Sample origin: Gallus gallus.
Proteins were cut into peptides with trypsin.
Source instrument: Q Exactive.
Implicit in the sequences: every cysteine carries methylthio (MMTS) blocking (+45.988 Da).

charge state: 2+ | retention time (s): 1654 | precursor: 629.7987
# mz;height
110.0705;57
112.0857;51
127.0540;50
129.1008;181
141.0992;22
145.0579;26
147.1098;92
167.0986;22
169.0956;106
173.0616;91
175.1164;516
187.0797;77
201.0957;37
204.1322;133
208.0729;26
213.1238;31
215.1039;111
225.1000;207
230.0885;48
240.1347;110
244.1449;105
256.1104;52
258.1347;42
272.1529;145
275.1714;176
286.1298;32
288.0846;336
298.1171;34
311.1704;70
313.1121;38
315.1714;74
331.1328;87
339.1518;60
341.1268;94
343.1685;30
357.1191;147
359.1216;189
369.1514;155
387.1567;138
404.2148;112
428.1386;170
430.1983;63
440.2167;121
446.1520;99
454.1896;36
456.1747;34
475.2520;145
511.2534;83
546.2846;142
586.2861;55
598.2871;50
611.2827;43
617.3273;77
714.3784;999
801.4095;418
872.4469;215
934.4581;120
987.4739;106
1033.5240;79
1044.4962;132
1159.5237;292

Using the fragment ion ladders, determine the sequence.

Charge 2+ and m/z 629.7987 put the neutral mass of the precursor at 1257.583 Da.

The y ladder begins at 19.018 (water plus a proton) and is read from the C-terminus:
y2 204.1322: +185.1144 = a gap (could be G + K, in either order)
y3 275.1714: +71.0392 = A
y4 404.2148: +129.0434 = E
y5 475.2520: +71.0372 = A
y6 546.2846: +71.0326 = A
y7 617.3273: +71.0427 = A
y8 714.3784: +97.0511 = P
y9 801.4095: +87.0311 = S
y10 872.4469: +71.0374 = A
y11 987.4739: +115.0270 = D
y12 1044.4962: +57.0223 = G
y13 1159.5237: +115.0275 = tentatively D
The gap from the last y ion to the whole peptide (MH+) is 99.07, which corresponds to V

These steps get as far as V(115.0275 Da)GDASPAAAEA(185.1144 Da), leaving the gaps open.

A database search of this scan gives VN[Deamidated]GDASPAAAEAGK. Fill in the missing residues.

N[Deamidated] weighs 115.027, for the gap of 115.0275.
GK weighs 185.116, for the gap of 185.1144.
Its calculated mass is 1257.584 Da, and the precursor gives 1257.583.

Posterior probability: 0.99
Fragment matches:
- y2, 204.13
- y3, 275.17
- y4, 404.21
- y5, 475.25
- y6, 546.28
- y7, 617.33
- y8, 714.38
- y9, 801.41
- y10, 872.45
- y11, 987.47
- y12, 1044.50
- y13, 1159.52
- b2, 215.10
- y1-H2O, 129.10
- internal PA, 169.10
- internal PAA, 240.13
- internal N[Deamidated]GD, 288.08
- internal PAAA, 311.17
- internal N[Deamidated]GDA, 359.12
- internal PAAAE, 440.22
- internal PAAAEA, 511.25